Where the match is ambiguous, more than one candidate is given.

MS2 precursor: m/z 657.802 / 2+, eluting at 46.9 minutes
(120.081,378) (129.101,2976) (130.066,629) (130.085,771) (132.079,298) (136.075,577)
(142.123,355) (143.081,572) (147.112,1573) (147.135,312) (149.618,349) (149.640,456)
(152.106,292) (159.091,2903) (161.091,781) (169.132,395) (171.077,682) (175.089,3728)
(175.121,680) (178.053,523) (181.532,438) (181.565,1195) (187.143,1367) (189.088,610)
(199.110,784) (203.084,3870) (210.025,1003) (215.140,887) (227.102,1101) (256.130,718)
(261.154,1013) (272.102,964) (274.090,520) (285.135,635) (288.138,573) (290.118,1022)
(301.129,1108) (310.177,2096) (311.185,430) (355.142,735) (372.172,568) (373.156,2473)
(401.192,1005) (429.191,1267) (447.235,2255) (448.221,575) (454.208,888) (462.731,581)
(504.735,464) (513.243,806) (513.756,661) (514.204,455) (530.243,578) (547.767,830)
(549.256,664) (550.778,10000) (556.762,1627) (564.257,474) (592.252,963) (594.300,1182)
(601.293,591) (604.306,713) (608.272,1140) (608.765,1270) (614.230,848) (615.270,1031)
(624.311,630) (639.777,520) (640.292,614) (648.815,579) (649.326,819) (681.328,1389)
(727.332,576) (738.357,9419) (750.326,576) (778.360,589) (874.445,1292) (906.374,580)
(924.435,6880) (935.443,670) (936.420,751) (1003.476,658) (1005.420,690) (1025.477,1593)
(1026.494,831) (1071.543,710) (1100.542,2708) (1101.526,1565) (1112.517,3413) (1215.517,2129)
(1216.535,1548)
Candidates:
* VCSTWGSFHYK (confidence 99%)
Calculated monoisotopic mass: 1313.5863 Da; Matched intensity: 55%; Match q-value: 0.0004; Source protein: Mucin-5AC (MUC5AC, P98088); Residues: 80-90; Taxon: Homo sapiens; Observed mass: 1313.589 Da; Order not shown by the fragments: none
Peak annotations:
  120.081 imm(F)
  129.101 y1-H2O
  130.085 y1-NH3
  136.075 imm(Y)
  147.112 y1
  159.091 imm(W)
  161.091 ST-CO internal
  171.077 ST-H2O internal
  175.089 a2
  189.088 ST internal
  203.084 b2
  272.102 b3-H2O
  285.135 FH internal
  290.118 b3
  301.129 HY internal
  310.177 y2
  373.156 b4-H2O
  429.191 GSFH internal
  447.235 y3
  454.208 y7-NH3++
  462.731 y7++
  504.735 y8-NH3++
  513.243 y8++
  547.767 y9-H2O++
  556.762 y9++
  594.300 y4
  608.272 y10++
  681.328 y5
  738.357 y6
  924.435 y7
  1005.420 b9
  1025.477 y8
  1112.517 y9
  1215.517 y10

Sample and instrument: Sample organism: Homo sapiens. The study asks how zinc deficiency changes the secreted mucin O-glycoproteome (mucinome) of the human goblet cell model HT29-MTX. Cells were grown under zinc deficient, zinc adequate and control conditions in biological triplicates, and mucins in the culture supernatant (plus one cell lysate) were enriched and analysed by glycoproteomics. The proteins had been digested by trypsin. Instrument: Orbitrap Eclipse (fragmentation by HCD).